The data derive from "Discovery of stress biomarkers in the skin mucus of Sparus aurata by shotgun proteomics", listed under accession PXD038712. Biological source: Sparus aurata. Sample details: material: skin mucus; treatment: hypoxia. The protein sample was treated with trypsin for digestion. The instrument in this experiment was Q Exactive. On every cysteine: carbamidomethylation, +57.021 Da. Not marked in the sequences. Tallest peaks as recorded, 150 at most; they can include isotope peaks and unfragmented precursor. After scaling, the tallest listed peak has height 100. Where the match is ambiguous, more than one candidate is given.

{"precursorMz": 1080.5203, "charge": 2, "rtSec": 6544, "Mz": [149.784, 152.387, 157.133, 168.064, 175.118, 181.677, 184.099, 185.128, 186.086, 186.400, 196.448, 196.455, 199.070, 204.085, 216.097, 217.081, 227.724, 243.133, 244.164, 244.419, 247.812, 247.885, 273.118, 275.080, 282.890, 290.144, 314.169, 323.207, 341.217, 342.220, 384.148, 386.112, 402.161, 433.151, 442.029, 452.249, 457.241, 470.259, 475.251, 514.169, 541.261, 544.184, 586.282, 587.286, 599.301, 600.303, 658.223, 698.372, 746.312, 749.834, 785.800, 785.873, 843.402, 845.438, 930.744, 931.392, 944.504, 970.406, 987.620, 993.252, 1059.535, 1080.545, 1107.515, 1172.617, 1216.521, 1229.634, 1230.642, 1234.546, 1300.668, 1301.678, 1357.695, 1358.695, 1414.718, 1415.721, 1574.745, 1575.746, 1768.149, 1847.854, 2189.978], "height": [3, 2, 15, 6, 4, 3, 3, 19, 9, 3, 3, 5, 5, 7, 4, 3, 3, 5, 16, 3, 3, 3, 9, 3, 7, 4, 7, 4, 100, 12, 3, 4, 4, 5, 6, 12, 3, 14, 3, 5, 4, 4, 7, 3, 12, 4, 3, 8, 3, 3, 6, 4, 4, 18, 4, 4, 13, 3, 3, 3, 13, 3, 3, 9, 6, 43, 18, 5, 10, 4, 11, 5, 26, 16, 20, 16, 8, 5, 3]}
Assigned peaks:
m/z 244.164: y_2 +PK
m/z 341.217: y_3 +P
m/z 470.259: y_4 +E
m/z 599.301: y_5 +E
m/z 698.372: y_6 +V
m/z 845.438: y_7 +F
m/z 944.504: y_8 +V
m/z 1059.535: y_9 +D
m/z 1172.617: y_10 +L
m/z 1229.634: y_11 +G
m/z 1300.668: y_12 +A
m/z 1357.695: y_13 +G
m/z 1414.718: y_14 +G
m/z 1574.745: y_15 +C
m/z 185.128: b_2 +AL
m/z 314.169: b_3 +E
m/z 586.282: b_6 +SGQ
m/z 746.312: b_7 +C
m/z 931.392: b_10 +GGA
m/z 1216.521: b_13 +GLD
m/z 323.207: y_3-H2O
m/z 452.249: y_4-H2O
m/z 970.406: b_11-H2O
m/z 157.133: a_2
m/z 186.086: int GQ
m/z 199.070: int ES-H2O
m/z 217.081: int ES
m/z 243.133: int LE
m/z 273.118: int SGQ
m/z 275.080: int CGG
m/z 402.161: int ESGQ
m/z 433.151: int SGQC
m/z 475.251: int LDVF
m/z 342.220: y_3 M+1
m/z 587.286: b_6 M+1
m/z 600.303: y_5 M+1
m/z 1230.642: y_11 M+1
m/z 1301.678: y_12 M+1
m/z 1358.695: y_13 M+1
m/z 1415.721: y_14 M+1
m/z 1575.746: y_15 M+1
Match: ALESGQCGGAGLDVFVEEPPK
P(correct): 99%
Formula: C93H146N24O33S | Backbone bonds with an ion: 16 of 20 | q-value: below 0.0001